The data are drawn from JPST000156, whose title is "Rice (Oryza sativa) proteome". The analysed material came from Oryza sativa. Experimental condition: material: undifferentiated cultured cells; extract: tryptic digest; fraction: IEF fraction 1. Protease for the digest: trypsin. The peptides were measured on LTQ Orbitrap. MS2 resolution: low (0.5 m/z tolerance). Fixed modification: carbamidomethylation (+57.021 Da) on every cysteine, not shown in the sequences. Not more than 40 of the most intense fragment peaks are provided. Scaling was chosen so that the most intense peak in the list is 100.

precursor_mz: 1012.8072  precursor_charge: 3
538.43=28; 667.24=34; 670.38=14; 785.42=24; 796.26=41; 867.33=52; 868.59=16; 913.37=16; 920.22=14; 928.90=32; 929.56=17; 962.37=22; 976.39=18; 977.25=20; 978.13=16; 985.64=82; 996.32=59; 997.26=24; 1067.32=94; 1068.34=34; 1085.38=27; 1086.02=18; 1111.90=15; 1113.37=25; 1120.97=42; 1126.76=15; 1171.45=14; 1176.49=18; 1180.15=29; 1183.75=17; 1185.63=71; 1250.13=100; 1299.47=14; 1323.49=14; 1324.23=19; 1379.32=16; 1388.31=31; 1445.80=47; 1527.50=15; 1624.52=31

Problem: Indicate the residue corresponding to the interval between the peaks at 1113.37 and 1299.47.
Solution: That is a gap of 186.10, so it matches tryptophan (W) (residue mass 186.08).

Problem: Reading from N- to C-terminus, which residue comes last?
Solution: Lysine, K.

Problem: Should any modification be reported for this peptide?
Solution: No.

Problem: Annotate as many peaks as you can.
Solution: 667.24 -> y5; 670.38 -> b6; 785.42 -> b7; 796.26 -> y6; 867.33 -> y7; 913.37 -> b9; 920.22 -> b17-H2O++ or b17-NH3++; 928.90 -> b17++; 962.37 -> y16++; 976.39 -> b18-H2O++; 985.64 -> b18++; 996.32 -> y8; 997.26 -> y8 isotope; 1067.32 -> y9; 1068.34 -> y9 isotope; 1085.38 -> b20++; 1111.90 -> b21-H2O++; 1113.37 -> b11; 1120.97 -> b21++; 1126.76 -> y20++; 1176.49 -> b22-H2O++; 1183.75 -> y21++; 1185.63 -> b22++; 1250.13 -> b23++; 1299.47 -> b12; 1323.49 -> b24++; 1379.32 -> b25-H2O++; 1388.31 -> b25++; 1445.80 -> b26++; 1527.50 -> b14; 1624.52 -> y14

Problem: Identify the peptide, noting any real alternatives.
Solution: KIEDAIDGAISWLDSNQLAEAEEFEDK (prob. 0.99)